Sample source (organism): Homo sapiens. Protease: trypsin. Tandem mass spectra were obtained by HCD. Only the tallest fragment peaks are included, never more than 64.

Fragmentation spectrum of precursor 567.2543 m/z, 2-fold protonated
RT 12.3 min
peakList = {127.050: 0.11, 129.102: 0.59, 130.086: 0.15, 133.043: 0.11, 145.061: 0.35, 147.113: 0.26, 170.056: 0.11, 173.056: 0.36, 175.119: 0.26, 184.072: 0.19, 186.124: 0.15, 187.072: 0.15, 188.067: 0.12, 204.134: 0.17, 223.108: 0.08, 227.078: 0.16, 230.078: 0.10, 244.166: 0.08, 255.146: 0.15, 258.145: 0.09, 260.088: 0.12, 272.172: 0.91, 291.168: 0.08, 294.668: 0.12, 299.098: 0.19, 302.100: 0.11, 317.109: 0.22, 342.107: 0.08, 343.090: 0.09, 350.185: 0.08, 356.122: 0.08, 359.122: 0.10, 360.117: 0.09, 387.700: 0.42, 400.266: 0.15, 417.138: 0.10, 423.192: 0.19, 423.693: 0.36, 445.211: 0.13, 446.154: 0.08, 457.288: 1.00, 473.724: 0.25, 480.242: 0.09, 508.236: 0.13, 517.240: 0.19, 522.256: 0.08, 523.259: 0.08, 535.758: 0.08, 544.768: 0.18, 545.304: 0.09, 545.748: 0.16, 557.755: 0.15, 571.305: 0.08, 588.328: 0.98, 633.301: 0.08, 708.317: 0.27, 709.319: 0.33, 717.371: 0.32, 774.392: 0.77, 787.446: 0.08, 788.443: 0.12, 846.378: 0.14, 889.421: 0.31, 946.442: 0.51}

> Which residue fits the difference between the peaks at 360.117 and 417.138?
The observed gap, 57.021, agrees with the residue mass of glycine (G), 57.021.

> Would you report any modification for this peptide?
Yes, list carbamylation on the N-terminus.

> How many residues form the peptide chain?
11 amino acid residues.

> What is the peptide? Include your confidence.
[Carbamyl]-GSGDGEMGKPR (very strong)

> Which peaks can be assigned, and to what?
457.288 y4+, 588.328 y5+, 272.172 y2+, 774.392 y7+, 946.442 y9+, 387.700 y7++, 173.056 int(GD), 145.061 int(SG), 717.371 y6+, 889.421 y8+, 175.119 y1+, 473.724 y9++, 317.109 int(SGDG), 517.240 y10++, 227.078 b3-H2O+, 255.146 y2-NH3+, 187.072 int(GE), 400.266 y3+, 186.124 int(GK), 445.211 y8++, 508.236 y10-H2O++, 260.088 int(SGD), 188.067 b2+, 294.668 y5++, 302.100 int(DGE), 170.056 b2-H2O+, 127.050 int(SG-H2O), 230.078 int(GDG), 417.138 b5+, 359.122 int(GDGE), 360.117 b4+, 571.305 y5-NH3+, 350.185 y6-H2O++, 342.107 b4-H2O+